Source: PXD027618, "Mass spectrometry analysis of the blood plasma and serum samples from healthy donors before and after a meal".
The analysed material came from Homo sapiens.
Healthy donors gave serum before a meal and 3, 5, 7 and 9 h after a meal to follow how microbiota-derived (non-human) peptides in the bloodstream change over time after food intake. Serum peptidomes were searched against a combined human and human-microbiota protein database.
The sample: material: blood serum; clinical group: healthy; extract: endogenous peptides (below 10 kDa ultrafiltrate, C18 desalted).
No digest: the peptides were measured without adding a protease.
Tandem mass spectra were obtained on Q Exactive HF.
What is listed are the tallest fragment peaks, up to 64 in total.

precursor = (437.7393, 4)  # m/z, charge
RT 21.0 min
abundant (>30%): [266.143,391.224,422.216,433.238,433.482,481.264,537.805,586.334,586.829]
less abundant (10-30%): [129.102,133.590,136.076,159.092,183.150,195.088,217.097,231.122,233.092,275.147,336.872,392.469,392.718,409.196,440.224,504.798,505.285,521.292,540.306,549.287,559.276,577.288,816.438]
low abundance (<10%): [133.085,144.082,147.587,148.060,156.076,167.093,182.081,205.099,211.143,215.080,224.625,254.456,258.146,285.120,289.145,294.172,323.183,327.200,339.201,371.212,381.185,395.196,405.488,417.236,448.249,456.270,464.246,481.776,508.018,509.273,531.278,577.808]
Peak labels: 182.081 y1 +Y; 417.236 y6 2+; 481.264 y7 2+ +Q; 537.805 y8 2+ +L; 586.334 y9 2+ +P; 391.224 y9 3+; 521.292 y12 3+ +PRH; 540.306 y13 3+ +G; 440.224 b4; 577.288 b5 +H; 289.145 b5 2+; 433.238 b11 3+; 816.438 y6-NH3; 577.808 y9-NH3 2+; 422.216 b4-H2O; 559.276 b5-H2O; 549.287 a5; 433.482 p-NH3 4+; 183.150 int(PL-CO); 211.143 int(PL); 339.201 int(PLQ); 136.076 imm. Y
First choice: EGPRHPLQPRERLY
Match probability: 0.99
Modifications: none | Chemical formula: C77H122N26O21 | Calculated monoisotopic mass: 1746.9278 Da | Matched intensity: 53% | Backbone bonds with an ion: 9 of 13 | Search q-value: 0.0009 | Taxon: Homo sapiens | Order taken from the database: P3-R4, P9-E11, R12-L13